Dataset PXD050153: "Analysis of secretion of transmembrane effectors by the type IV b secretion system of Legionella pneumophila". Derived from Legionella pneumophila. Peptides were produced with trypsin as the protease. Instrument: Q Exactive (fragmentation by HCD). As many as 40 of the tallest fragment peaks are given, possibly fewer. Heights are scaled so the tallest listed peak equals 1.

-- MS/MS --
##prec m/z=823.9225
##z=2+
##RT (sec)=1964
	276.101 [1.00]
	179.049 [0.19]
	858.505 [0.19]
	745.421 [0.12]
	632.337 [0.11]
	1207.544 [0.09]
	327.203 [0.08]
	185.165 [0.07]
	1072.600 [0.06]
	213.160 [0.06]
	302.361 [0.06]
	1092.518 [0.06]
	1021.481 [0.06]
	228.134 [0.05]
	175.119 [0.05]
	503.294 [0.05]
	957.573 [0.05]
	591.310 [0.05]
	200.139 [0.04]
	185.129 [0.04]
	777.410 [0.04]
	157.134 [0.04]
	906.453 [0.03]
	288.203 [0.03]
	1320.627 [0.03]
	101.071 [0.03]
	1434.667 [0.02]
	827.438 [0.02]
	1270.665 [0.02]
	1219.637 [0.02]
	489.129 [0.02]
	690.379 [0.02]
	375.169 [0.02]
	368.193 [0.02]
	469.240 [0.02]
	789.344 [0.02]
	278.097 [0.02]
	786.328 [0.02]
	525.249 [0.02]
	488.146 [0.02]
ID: VLNLDADESVSSELR
Probability: 0.90
Lower-ranked matches: none in contention
Modified residues: none
Precursor mass error: +8.8 ppm
Explained intensity: 23%
Neutral mass: 1645.830 Da
Peak assignments:
y11+	1207.544
b3+	327.203
a2+	185.165
b2+	213.160
y10+	1092.518
y9+	1021.481
y1+	175.119
y5+	591.310
y7+	777.410
y8+	906.453
y2+	288.203
y12+	1320.627
y13+	1434.667
y6+	690.379